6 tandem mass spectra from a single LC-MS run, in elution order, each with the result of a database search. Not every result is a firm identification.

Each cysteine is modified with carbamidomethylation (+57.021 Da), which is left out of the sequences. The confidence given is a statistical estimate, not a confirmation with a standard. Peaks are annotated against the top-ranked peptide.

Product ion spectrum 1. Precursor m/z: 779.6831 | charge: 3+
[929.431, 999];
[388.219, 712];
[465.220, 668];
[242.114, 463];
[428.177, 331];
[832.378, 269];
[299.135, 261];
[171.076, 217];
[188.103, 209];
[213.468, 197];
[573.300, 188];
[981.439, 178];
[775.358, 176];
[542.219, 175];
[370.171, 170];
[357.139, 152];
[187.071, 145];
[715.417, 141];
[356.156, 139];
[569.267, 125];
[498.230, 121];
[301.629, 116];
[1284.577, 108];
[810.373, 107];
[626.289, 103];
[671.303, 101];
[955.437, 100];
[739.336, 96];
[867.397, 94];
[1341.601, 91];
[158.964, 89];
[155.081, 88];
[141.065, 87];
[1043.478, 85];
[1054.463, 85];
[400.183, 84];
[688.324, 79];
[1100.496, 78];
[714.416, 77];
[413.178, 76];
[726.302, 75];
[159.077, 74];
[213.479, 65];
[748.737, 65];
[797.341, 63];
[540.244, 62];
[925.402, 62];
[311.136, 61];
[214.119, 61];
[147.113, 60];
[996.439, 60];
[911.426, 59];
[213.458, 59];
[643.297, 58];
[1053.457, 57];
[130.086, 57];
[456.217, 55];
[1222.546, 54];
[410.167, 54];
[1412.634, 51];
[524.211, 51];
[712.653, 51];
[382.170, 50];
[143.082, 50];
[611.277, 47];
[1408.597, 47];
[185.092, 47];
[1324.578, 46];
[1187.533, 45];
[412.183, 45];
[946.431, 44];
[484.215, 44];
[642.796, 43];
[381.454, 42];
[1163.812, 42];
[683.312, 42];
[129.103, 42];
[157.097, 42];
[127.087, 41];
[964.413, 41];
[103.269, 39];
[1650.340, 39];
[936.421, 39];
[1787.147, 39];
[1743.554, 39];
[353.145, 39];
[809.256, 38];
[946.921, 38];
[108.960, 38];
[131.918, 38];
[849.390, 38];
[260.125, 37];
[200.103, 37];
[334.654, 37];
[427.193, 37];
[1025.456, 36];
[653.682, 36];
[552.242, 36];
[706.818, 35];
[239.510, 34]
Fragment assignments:
147.11: y1 +K
388.22: y4 +P(+15.99)GA
573.30: y6 +GQ
688.32: y7 +D
775.36: y8 +S
832.38: y9 +G
929.43: y10 +P
465.22: y10++
1043.48: y11 +N
1100.50: y12 +G
1187.53: y13 +S
1284.58: y14 +P
642.80: y14++
1341.60: y15 +G
671.30: y15++
1412.63: y16 +A
706.82: y16++
955.44: y22++
187.07: b2 +GE
357.14: b4 +P(+15.99)G
428.18: b5 +A
726.30: b8 +P(+15.99)GQ
797.34: b9 +A
925.40: b11 +GA
996.44: b12 +A
1053.46: b13 +G
1408.60: b17
129.10: y1-H2O
130.09: y1-NH3
911.43: y10-H2O
456.22: y10-H2O++
1025.46: y11-H2O
1324.58: y15-NH3
946.43: y22-H2O++
946.92: y22-NH3++
410.17: b5-H2O
159.08: a2
400.18: a5
127.09: internal GP-CO
143.08: internal AA
155.08: internal GP
157.10: internal AP(+15.99)-CO
171.08: internal P(+15.99)G
185.09: internal AP(+15.99)
200.10: internal QA
214.12: internal QP(+15.99)-CO
242.11: internal QP(+15.99)
299.14: internal P(+15.99)GQ
356.16: internal PSGN
370.17: internal AP(+15.99)GQ
412.18: internal P(+15.99)GAP(+15.99)G
427.19: internal P(+15.99)GQAG
498.23: internal P(+15.99)GQAGA
540.24: internal P(+15.99)GAP(+15.99)GQ
542.22: internal PGSDGQ
643.30: y14++ M+1
Best candidate: GEP(+15.99)GAP(+15.99)GQAGAAGPSGNPGSDGQP(+15.99)GAK
Confidence in the match: 0.75
Alternatives: none

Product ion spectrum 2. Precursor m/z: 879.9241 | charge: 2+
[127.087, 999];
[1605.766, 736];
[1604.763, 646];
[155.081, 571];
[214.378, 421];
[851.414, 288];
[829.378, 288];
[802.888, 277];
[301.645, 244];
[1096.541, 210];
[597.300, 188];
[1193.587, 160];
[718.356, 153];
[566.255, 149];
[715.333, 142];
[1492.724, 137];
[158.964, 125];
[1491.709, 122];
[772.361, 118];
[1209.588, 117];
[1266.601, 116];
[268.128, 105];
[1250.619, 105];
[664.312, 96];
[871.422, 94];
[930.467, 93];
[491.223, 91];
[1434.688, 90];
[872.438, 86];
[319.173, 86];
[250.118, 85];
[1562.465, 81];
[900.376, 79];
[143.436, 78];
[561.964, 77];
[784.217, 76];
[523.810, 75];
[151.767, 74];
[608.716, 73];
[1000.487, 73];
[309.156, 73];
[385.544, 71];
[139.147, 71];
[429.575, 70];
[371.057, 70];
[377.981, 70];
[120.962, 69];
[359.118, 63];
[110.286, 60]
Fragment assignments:
319.17: y3 +SGR
715.33: y7
772.36: y8 +G
829.38: y9 +G
1096.54: y12 +PGL
1193.59: y13 +P
597.30: y13++
1250.62: y14 +G
1434.69: y16 +PS
1491.71: y17 +G
1604.76: y18 +P(+15.99)
802.89: y18++
851.41: y19++ +P
155.08: b2 +GP
268.13: b3 +P(+15.99)
566.26: b7
930.47: b11
250.12: b3-H2O
491.22: b6-H2O
127.09: a2
871.42: precursor-NH3++
309.16: internal GPPG
1492.72: y17 M+1
1605.77: y18 M+1
Best candidate: GPP(+15.99)GPSGPPGLGGPP(+15.99)GESGR
Confidence in the match: 0.70
Alternatives: none

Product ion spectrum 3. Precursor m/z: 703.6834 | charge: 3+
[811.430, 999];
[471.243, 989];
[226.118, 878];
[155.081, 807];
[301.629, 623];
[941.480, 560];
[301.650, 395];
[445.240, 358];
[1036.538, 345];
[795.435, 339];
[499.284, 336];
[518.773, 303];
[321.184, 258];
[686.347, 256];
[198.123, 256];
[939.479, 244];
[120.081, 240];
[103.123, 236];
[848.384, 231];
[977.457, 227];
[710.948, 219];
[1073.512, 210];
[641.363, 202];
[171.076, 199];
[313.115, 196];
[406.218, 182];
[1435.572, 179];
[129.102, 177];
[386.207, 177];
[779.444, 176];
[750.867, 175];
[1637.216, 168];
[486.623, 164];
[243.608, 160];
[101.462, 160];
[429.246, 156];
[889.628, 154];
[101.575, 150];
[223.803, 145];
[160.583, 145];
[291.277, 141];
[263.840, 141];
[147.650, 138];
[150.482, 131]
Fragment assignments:
445.24: y5
641.36: y7 +PV
321.18: y7++
811.43: y9 +P(+15.99)G
406.22: y9++
939.48: y11 +GA
1036.54: y12 +P
518.77: y12++
848.38: b11
129.10: y1-H2O
226.12: internal GPA
Best candidate: GEGGPAGPPGAPGAPGAP(+15.99)GPVGP(+15.99)AGK
Confidence in the match: 0.30
Alternatives: GEGGPAGPPGAPGAPGAP(+15.99)GP(+15.99)VGPAGK (0.10)
The peaks do not settle the modification site.

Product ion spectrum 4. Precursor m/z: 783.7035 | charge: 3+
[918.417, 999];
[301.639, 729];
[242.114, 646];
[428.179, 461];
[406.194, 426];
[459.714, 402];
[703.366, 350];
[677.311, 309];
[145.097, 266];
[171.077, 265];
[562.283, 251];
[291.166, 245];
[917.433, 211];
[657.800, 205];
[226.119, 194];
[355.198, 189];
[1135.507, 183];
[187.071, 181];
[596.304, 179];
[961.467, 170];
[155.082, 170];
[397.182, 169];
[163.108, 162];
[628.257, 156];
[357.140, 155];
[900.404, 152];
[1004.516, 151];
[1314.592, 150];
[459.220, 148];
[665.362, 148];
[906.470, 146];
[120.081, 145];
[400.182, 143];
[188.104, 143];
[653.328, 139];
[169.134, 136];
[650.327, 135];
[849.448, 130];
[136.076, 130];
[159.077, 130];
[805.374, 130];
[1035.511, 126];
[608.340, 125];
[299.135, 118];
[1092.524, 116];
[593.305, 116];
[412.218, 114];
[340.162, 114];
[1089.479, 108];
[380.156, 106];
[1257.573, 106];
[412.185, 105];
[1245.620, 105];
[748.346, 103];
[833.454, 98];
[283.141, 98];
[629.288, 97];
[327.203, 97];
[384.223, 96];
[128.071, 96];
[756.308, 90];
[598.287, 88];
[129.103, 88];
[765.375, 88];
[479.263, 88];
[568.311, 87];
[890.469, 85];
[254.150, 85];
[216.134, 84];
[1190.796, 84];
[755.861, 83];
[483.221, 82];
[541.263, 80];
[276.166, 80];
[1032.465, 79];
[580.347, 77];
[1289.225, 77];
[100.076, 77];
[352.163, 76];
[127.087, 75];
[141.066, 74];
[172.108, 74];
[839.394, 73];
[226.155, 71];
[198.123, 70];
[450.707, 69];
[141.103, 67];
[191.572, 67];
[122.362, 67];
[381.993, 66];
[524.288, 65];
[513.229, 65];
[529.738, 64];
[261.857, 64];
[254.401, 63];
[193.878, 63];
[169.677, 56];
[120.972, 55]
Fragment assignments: -
Best candidate: no confident match

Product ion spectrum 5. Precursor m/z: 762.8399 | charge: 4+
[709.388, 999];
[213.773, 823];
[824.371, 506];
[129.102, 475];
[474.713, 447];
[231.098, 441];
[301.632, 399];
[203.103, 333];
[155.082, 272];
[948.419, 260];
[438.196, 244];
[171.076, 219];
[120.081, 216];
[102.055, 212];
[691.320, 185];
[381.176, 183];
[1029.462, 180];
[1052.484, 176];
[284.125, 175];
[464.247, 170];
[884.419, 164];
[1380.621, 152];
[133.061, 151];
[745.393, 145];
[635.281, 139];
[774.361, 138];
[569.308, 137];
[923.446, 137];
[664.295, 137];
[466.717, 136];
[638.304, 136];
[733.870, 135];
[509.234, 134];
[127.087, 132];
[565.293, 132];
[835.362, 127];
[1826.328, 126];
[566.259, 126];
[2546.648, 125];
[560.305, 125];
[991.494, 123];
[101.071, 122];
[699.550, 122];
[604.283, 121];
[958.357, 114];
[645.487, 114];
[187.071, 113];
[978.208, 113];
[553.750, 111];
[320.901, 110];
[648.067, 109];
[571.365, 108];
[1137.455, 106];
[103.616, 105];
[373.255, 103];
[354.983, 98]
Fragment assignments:
604.28: y6
691.32: y7 +S
835.36: y9 +GS
948.42: y10 +P(+15.99)
474.71: y10++
155.08: b2 +GP
509.23: b6
566.26: b7 +G
1380.62: b15
884.42: y10-CH4SO
635.28: b8-H2O
127.09: a2
284.13: internal PGE
381.18: internal PPGE
438.20: internal PGEPG
101.07: imm. Q
102.06: imm. E
120.08: imm. F
Best candidate: GPP(+15.99)GPSGSP(+15.99)GPQGFQGPPGEPGEP(+15.99)GSSGAM(+15.99)GPR
Confidence in the match: 0.15
Alternatives: GPP(+15.99)GPSGSPGPQGFQGPP(+15.99)GEPGEP(+15.99)GSSGAM(+15.99)GPR (0.10); GPP(+15.99)GPSGSPGPQGFQGPPGEP(+15.99)GEP(+15.99)GSSGAM(+15.99)GPR (0.10)
The peaks do not settle the modification site.

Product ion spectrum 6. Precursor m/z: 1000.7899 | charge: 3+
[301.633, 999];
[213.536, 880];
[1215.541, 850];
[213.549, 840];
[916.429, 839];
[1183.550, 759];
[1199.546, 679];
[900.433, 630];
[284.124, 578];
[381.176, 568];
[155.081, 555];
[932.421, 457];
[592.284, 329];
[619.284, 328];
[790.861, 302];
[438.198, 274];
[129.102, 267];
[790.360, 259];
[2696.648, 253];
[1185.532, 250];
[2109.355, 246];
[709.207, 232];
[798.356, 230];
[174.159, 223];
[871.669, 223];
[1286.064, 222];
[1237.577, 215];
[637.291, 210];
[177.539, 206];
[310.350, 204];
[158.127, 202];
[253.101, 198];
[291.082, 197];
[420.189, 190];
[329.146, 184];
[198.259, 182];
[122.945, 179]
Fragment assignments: -
Best candidate: not identified

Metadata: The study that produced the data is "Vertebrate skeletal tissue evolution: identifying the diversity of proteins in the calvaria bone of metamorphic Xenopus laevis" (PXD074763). The sample comes from Xenopus laevis. The study characterises the protein composition of calvaria (frontoparietal) bone from metamorphic Xenopus laevis tadpoles, to compare variation between sister proteins produced by gene duplication. Bone matrix proteins were extracted sequentially with guanidine (E1) and then EDTA (E2) and analysed by shotgun proteomics. Conditions of this sample: material: calvaria bone (frontoparietal); time: stage NF60 (metamorphic tadpole). Peptides were produced with trypsin as the protease. Run on Q Exactive HF-X, fragmented with HCD.